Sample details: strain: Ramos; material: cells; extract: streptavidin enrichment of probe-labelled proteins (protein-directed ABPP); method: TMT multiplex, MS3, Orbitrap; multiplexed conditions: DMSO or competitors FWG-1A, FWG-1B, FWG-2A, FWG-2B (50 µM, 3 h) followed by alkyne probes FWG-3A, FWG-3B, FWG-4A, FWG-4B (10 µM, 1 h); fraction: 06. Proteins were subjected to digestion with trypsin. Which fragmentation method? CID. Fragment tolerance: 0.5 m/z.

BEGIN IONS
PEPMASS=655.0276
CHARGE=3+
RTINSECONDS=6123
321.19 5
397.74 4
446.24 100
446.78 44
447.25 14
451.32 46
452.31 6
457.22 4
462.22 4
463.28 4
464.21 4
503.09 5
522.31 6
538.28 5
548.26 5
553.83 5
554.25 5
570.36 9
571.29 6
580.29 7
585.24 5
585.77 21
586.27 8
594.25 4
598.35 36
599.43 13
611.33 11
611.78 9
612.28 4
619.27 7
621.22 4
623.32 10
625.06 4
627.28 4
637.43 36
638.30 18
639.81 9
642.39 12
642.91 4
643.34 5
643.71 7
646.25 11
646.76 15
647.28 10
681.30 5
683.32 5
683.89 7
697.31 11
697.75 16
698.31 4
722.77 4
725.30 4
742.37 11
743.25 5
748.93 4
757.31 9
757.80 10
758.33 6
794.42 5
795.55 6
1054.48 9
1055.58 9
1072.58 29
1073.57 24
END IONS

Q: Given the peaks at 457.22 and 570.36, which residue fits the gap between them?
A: A gap of 113.14 fits leucine or isoleucine (L/I), residue mass 113.08.

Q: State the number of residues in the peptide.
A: A total of 15 residues.

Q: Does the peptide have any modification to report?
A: Yes. Reportable: a TMTpro tag on K15.

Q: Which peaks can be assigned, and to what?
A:
- 451.32: y1 +K(tmtpro)
- 598.35: y2 +F
- 794.42: y4 +PV
- 446.24: y5²⁺ +P
- 553.83: y7²⁺ +SQ
- 611.33: y8²⁺ +D
- 646.76: y9²⁺ +A
- 697.75: y10²⁺ +T
- 457.22: b4
- 570.36: b5 +L
- 742.37: b7 +TA
- 1072.58: b10 +DSQ
- 585.77: b11²⁺ +P
- 683.32: b13²⁺ +PV
- 757.31: b14²⁺ +F
- 1054.48: b10-H2O
- 452.31: y1+i
- 599.43: y2+i
- 743.25: b7+i
- 1073.57: b10+i

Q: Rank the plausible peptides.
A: LDLDLTADSQPPVFK(tmtpro)
Est. probability: 0.99
Also possible: none